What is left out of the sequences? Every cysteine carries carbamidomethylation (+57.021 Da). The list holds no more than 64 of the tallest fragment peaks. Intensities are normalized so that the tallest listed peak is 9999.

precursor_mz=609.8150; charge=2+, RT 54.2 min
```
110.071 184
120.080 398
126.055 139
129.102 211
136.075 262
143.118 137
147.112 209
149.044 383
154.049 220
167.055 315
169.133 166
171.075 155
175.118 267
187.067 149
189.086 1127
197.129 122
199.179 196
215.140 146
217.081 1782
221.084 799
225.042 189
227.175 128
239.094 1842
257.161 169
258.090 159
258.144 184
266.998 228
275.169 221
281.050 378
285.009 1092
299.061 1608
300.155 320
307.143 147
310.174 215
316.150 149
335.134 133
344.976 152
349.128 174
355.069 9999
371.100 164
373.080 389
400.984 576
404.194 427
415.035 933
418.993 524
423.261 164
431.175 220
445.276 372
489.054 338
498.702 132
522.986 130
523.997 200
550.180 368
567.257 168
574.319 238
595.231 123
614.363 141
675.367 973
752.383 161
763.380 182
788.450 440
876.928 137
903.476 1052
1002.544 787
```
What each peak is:
147.112  y1 +K
275.169  y2 +Q
445.276  y4 +GL
574.319  y5 +E
675.367  y6 +T
788.450  y7 +I
903.476  y8 +D
1002.544  y9 +V
217.081  b2 +SE
316.150  b3 +V
431.175  b4 +D
129.102  y1-H2O
257.161  y2-H2O
258.144  y2-NH3
189.086  a2
300.155  EGL internal
Call: SEVDITEGLQK (secure)
PTMs: none | Chemical formula: C51H87N13O21 | Calculated mass: 1217.6139 Da | Share of listed intensity explained: 25% | Bonds covered: 8 of 10 | Precursor neutral mass: 1217.615 Da | Order not shown by the fragments: S1-E2, G8-L9

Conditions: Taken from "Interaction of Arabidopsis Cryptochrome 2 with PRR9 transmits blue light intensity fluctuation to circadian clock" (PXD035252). Sample organism: Arabidopsis thaliana. The study asks how blue light intensity reaches the Arabidopsis circadian clock, showing that CRY2 binds the clock protein PRR9 and limits its phosphorylation. Immunoprecipitation-mass spectrometry of PRR9-GFP from blue-light-exposed transgenic seedlings, in biological replicates, was used to map in vivo PRR9 phosphorylation sites. Conditions of this sample: genotype: PRR9:PRR9-GFP transgenic; material: seedlings; treatment: blue light 40 µmol m-2 s-1; time: 5 h blue light from ZT0 (ZT5); medium: MS medium with 3% sucrose; extract: GFP-Trap immunoprecipitation of PRR9-GFP, on-bead trypsin digest. Proteolysis was carried out with trypsin. MS instrument: Orbitrap Fusion Lumos | fragmentation: HCD.